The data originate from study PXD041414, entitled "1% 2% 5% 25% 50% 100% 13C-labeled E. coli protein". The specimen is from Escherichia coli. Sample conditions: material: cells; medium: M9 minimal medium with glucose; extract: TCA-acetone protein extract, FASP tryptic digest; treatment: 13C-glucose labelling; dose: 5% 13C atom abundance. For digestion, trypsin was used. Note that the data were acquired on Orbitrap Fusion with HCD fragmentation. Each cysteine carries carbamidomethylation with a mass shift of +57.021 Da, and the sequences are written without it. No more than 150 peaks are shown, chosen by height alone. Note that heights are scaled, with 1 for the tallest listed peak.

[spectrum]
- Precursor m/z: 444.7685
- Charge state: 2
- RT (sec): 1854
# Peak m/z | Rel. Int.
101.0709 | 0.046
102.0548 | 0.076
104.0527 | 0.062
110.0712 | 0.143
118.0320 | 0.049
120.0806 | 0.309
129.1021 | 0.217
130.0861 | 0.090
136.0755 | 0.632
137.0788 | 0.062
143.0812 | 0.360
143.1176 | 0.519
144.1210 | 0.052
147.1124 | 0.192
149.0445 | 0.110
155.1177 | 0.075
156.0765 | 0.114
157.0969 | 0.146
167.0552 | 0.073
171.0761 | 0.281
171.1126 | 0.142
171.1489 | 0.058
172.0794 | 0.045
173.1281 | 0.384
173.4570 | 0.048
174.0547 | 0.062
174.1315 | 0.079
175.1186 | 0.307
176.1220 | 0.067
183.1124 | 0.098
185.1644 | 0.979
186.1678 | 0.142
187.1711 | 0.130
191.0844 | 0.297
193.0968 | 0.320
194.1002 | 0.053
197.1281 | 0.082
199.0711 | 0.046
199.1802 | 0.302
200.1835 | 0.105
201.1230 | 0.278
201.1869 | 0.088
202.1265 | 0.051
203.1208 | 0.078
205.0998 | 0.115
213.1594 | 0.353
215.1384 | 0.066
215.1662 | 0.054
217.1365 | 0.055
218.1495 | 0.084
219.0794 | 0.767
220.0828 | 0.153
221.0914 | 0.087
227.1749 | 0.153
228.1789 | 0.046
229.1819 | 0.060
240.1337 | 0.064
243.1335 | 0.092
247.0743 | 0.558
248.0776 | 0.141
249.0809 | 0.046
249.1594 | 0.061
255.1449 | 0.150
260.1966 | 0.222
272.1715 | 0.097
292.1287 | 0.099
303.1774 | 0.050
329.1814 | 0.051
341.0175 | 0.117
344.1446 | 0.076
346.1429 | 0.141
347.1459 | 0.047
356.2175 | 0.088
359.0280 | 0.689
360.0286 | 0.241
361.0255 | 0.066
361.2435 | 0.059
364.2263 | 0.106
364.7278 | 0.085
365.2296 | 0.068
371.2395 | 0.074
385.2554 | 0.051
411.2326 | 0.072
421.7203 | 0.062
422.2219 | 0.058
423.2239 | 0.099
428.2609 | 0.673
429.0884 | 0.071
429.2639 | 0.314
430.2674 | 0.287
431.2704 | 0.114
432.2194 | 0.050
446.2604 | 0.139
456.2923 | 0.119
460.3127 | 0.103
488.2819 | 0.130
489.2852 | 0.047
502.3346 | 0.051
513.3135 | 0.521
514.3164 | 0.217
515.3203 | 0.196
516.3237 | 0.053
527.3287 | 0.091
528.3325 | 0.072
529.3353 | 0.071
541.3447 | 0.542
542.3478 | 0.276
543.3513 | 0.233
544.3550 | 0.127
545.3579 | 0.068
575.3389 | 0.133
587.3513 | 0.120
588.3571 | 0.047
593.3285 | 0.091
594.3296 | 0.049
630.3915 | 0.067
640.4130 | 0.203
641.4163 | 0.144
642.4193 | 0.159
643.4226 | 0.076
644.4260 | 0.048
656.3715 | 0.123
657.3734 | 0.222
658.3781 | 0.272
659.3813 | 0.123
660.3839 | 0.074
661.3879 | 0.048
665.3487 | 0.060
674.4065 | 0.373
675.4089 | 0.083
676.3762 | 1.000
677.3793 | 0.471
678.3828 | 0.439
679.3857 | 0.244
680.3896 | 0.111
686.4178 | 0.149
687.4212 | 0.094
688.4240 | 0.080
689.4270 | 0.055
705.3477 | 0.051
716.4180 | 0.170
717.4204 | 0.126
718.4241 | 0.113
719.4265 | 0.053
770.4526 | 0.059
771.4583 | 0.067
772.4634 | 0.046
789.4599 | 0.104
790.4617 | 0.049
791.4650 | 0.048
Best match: VLYGALPR - near certain
Modified residues: none
Theoretical neutral mass: 887.5229 Da
Backbone bonds with an ion: 7 of 7
From protein: Ribose import ATP-binding protein RbsA 1 (rbsA1, Q8XAW7)
Residues the ladder does not order: none
Fragment assignments:
mz,ion
136.0755,Y immonium
137.0788,Y immonium M+1
175.1186,y1
176.1220,y1 M+1
185.1644,a2
186.1678,a2 M+1
213.1594,b2
255.1449,y2-NH3
272.1715,y2
292.1287,int. YGA
385.2554,y3
456.2923,y4
513.3135,y5
514.3164,y5 M+1
676.3762,y6
677.3793,y6 M+1
789.4599,y7
790.4617,y7 M+1
791.4650,y7 M+2
Looks chimeric with: DMVIGPVR (2+), giving b2 247.0743, b3 346.1429, y3 371.2395, y4 428.2609, y5 541.3447, y6 640.4130, y7 771.4583